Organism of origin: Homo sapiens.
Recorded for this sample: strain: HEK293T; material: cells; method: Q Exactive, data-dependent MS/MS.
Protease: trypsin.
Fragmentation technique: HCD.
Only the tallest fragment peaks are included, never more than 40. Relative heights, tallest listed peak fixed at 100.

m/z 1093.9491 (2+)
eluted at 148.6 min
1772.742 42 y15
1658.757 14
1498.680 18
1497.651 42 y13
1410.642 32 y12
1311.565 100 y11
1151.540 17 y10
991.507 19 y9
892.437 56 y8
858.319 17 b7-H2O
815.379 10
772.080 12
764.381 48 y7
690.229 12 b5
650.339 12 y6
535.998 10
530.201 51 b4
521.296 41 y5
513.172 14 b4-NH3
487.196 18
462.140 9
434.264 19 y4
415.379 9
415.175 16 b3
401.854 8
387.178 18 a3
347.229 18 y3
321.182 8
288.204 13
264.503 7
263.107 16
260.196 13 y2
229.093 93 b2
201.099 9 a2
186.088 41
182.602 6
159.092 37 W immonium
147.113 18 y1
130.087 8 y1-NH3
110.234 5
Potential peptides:
  [+43.0058]-GQWDC[+57.0215]SVC[+57.0215]C[+57.0215]VQNESSSLK (secure)
Chemical formula: C86H135N27O34S3; Species: Homo sapiens; Measured neutral mass: 2185.884 Da; Residues the ladder does not order: G1-Q2